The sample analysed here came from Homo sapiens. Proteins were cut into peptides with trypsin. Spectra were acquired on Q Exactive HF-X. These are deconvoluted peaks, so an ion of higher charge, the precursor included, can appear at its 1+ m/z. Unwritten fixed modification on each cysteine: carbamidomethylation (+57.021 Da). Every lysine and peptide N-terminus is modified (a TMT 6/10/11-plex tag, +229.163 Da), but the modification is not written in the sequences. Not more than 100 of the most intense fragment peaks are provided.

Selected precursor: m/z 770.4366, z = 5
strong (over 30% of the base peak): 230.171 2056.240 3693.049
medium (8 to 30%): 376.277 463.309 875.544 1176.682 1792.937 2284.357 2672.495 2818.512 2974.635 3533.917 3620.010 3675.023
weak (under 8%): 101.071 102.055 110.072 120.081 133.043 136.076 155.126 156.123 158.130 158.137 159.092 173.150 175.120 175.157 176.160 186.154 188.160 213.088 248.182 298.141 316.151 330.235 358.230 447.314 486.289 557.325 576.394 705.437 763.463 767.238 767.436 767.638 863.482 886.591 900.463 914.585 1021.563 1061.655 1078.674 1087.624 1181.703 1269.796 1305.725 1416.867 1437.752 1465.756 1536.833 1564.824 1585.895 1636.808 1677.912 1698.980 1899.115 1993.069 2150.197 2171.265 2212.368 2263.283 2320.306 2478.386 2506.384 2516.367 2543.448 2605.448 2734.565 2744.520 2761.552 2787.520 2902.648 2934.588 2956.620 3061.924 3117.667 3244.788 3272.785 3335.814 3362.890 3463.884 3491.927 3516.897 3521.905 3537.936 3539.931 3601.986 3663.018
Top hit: QQAKFDECVLDKLGWVRPDLGELSK - 0.99
PTMs: only the fixed ones | Elemental formula: C162[13C]16H287N39[15N]4O48S | Calculated mass: 3847.1478 Da | Precursor mass error: -0.3 ppm | Explained intensity: 52% | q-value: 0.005 | Source protein: NADH dehydrogenase [ubiquinone] 1 alpha subcomplex subunit 8 (NDUFA8, P51970) | Organism: Homo sapiens | Order not fixed by the main ion series: P18-D19, L20-G21
Annotated peaks: 376.28: y1; 463.31: y2; 576.39: y3; 705.44: y4; 875.54: y6; 1087.62: y8; 1585.90: y12; 1698.98: y13; 2056.24: y14; 2171.27: y15; 2284.36: y16; 2543.45: y18; 2672.50: y19; 2787.52: y20; 2934.59: y21; 3362.89: y23; 358.23: b1; 486.29: b2; 557.33: b3; 914.59: b4; 1061.66: b5; 1176.68: b6; 1305.73: b7; 1465.76: b8; 1564.82: b9; 1677.91: b10; 1792.94: b11; 2150.20: b12; 2263.28: b13; 2320.31: b14; 2506.38: b15; 2605.45: b16; 2761.55: b17; 3272.79: b22; 2744.52: b17-17; 2956.62: b19-17; 330.24: a1; 886.59: a4; 1437.75: a8; 1536.83: a9; 2478.39: a15; 3244.79: a22; 213.09: internal-PD; 101.07: imm(Q); 102.06: imm(E); 120.08: imm(F); 133.04: imm(C(cam)); 159.09: imm(W); 230.17: intact tag